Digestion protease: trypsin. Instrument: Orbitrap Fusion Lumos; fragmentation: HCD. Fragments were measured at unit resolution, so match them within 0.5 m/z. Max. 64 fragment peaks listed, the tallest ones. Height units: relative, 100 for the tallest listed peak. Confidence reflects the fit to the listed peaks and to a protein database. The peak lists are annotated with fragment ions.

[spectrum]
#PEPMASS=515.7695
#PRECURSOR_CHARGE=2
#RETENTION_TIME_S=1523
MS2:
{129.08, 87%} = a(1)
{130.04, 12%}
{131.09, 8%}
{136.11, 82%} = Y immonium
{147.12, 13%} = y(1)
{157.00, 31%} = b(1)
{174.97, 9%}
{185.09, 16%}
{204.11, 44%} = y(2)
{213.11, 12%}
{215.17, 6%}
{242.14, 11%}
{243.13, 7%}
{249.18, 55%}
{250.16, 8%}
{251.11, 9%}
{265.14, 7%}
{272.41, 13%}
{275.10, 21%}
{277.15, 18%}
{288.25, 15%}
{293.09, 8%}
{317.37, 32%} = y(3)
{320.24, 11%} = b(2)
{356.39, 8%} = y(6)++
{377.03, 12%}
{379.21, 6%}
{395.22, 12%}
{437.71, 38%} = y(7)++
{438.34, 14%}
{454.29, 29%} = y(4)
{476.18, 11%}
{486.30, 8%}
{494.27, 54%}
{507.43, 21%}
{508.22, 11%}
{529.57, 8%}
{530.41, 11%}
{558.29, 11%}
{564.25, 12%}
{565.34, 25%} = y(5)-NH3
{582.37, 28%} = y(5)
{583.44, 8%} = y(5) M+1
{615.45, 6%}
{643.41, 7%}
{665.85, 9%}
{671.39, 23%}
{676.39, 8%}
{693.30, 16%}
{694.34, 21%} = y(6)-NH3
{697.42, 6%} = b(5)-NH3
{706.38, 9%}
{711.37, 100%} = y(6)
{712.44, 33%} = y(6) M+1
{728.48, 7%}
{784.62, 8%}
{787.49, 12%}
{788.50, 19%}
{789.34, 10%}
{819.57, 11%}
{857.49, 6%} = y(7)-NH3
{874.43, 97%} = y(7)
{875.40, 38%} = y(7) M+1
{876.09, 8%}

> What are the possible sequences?
(carb)-LYEQHLGK - 85%

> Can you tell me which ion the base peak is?
mz=711.37; ion=y(6); description=the last 6 residues (EQHLGK), charge 1+

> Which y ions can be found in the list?
y1, y2, y3, y4, y5, y6 and y7.